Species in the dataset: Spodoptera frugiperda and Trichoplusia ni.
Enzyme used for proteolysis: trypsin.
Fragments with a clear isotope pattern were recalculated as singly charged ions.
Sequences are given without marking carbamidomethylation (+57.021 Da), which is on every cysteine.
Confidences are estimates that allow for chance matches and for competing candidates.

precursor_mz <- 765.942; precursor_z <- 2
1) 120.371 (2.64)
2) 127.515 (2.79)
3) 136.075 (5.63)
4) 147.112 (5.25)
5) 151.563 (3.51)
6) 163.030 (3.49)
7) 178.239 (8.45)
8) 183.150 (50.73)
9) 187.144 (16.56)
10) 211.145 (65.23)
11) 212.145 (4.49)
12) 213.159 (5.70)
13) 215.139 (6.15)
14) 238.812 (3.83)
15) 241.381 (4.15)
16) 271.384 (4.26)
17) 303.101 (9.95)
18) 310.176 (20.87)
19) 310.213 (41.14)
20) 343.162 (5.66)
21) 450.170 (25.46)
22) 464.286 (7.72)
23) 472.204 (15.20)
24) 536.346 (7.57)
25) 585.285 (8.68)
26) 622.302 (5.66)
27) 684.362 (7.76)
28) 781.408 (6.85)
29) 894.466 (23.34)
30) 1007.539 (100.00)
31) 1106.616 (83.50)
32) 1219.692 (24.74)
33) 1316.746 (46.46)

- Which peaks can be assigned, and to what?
    1007.539 y8
  1106.616 y9
  211.145 int. PL
  183.150 int. PL-28
  1316.746 y11
  310.213 int. PLV
  1219.692 y10
  894.466 y7
  310.176 y2
  187.144 a2
  472.204 int. LEND
  536.346 y4
  215.139 b2
  213.159 int. LV
  343.162 int. NDI
  136.075 Imm-Y
  147.112 y1

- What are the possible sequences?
  LTPLVLENDIIYK, probability 99%

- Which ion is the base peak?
  Identity of m/z 1007.539: y8 - the last 8 residues (LENDIIYK), charge 1+.